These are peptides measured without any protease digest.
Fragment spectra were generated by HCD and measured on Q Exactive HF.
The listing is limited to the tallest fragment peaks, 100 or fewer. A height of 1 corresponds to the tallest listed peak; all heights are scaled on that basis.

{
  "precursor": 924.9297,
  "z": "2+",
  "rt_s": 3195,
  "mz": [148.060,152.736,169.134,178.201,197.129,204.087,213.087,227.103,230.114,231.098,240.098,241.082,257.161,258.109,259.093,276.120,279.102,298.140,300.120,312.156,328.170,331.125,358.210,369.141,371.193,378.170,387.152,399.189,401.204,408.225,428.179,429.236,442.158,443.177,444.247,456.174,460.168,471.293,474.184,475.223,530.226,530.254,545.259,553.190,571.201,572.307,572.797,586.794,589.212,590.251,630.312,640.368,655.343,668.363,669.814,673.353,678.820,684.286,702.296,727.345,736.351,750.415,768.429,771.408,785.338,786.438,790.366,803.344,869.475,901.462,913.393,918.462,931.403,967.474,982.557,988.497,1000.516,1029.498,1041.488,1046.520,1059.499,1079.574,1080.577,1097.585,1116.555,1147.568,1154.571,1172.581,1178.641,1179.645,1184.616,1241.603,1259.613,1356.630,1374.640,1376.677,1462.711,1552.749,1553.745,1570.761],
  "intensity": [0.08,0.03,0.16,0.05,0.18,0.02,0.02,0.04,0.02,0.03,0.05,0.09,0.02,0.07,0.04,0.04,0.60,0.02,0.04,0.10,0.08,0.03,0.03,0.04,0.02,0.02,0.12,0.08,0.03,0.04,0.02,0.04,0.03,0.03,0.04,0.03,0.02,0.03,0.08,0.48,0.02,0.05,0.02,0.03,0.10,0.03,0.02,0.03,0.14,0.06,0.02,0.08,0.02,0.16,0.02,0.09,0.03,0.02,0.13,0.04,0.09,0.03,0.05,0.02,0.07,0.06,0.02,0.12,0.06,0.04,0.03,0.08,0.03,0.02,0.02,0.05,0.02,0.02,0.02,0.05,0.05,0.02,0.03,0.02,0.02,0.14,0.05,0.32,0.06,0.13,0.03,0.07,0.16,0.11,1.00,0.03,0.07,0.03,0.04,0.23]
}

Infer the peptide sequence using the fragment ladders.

The precursor ion (m/z 924.9297, charge 2+) has a neutral mass of 1847.845 Da.

Start at 19.018 (water plus a proton) and follow the y series from the C-terminus:
y1 148.060: +129.042 = E
y2 279.102: +131.042 = M
y3 378.170: +99.068 = V
y4 475.223: +97.053 = P
y5 590.251: +115.028 = D
y7 790.366: +200.115 = a mass that would fit L/I + S, or T + V
y8 918.462: +128.096 = K
y9 1046.520: +128.058 = Q
y10 1147.568: +101.048 = T
y ion 1462.711: +315.143 = residues not identified by this step
Between the last y ion and the whole peptide (MH+): 386.14 = residues not identified by this step

The b ions, taken from the N-terminus, build up from a proton (1.007):
b2 259.093: +258.086 = a mass that would fit E + E
b3 387.152: +128.059 = Q
b4 474.184: +87.032 = S
b5 589.212: +115.028 = D
b6 702.296: +113.084 = L/I
b7 803.344: +101.048 = T
b8 931.403: +128.059 = Q
b9 1059.499: +128.096 = K
b10 1172.581: +113.082 = L/I
b11 1259.613: +87.032 = S
b12 1374.640: +115.027 = D
b14 1570.761: +196.121 = a mass that would fit P + V
Subtracting water and the last b ion from MH+: 260.08 = a mass that would fit E + M

Sequence with mass gaps: <gap 258.086>QSDLTQKLSDPVME. Each L may be isoleucine.

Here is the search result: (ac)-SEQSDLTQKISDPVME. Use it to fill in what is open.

- (ac)-SE: calculated 258.085, observed 258.086
The peptide's calculated mass is 1847.846 Da.

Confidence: near certain
Identified fragments:
* 148.060 = y(1)
* 279.102 = y(2)
* 378.170 = y(3)
* 475.223 = y(4)
* 590.251 = y(5)
* 790.366 = y(7)
* 918.462 = y(8)
* 1046.520 = y(9)
* 1147.568 = y(10)
* 1462.711 = y(13)
* 259.093 = b(2)
* 387.152 = b(3)
* 474.184 = b(4)
* 589.212 = b(5)
* 702.296 = b(6)
* 803.344 = b(7)
* 931.403 = b(8)
* 1059.499 = b(9)
* 530.254 = b(9)++
* 1172.581 = b(10)
* 586.794 = b(10)++
* 1259.613 = b(11)
* 630.312 = b(11)++
* 1374.640 = b(12)
* 736.351 = b(13)++
* 1570.761 = b(14)
* 1029.498 = y(9)-NH3
* 241.082 = b(2)-H2O
* 369.141 = b(3)-H2O
* 456.174 = b(4)-H2O
* 571.201 = b(5)-H2O
* 684.286 = b(6)-H2O
* 785.338 = b(7)-H2O
* 913.393 = b(8)-H2O
* 1041.488 = b(9)-H2O
* 1154.571 = b(10)-H2O
* 1241.603 = b(11)-H2O
* 1356.630 = b(12)-H2O
* 678.820 = b(12)-H2O++
* 727.345 = b(13)-H2O++
* 1552.749 = b(14)-H2O
* 1553.745 = b(14)-NH3
* 231.098 = a(2)
* 169.134 = PV-CO internal
* 197.129 = PV internal
* 213.087 = DP internal
* 230.114 = TQ internal
* 240.098 = EQ-H2O internal
* 257.161 = QK internal
* 258.109 = EQ internal
* 300.120 = SDP internal
* 312.156 = DPV internal
* 328.170 = PVM internal
* 331.125 = QSD internal
* 358.210 = TQK internal
* 399.189 = SDPV internal
* 444.247 = KISD internal
* 460.168 = EQSD internal
* 471.293 = LTQK internal